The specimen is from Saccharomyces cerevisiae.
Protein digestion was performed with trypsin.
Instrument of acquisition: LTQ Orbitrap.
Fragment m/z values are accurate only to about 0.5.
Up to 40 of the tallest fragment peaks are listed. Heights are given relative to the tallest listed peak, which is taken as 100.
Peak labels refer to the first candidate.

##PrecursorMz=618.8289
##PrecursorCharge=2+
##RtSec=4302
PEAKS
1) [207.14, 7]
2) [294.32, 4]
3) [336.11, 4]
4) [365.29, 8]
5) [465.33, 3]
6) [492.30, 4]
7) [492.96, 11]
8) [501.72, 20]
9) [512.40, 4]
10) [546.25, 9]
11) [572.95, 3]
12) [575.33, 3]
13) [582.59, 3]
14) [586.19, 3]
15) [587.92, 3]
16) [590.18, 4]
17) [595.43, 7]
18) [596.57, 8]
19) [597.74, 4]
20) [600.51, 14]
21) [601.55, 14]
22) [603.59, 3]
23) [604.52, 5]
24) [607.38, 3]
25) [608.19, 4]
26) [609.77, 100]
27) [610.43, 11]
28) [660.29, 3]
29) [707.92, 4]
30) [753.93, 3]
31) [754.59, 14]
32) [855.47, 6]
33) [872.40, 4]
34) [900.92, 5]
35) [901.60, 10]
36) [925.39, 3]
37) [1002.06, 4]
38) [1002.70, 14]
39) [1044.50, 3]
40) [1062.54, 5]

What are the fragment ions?
y2 at 294.32 | y3 at 365.29 | y4 at 512.40 | y6 at 754.59 | y7 at 901.60 | y8 at 1002.70 | y8^2 at 501.72 | b3 at 336.11 | b7 at 872.40 | y8-H2O^2 at 492.96 | b4-H2O at 465.33 | b7-NH3 at 855.47 | b8-H2O at 925.39 | a2 at 207.14 | prec-H2O^2 at 609.77

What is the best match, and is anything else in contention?
SFTFQNFALR(+6)
Match probability: 99%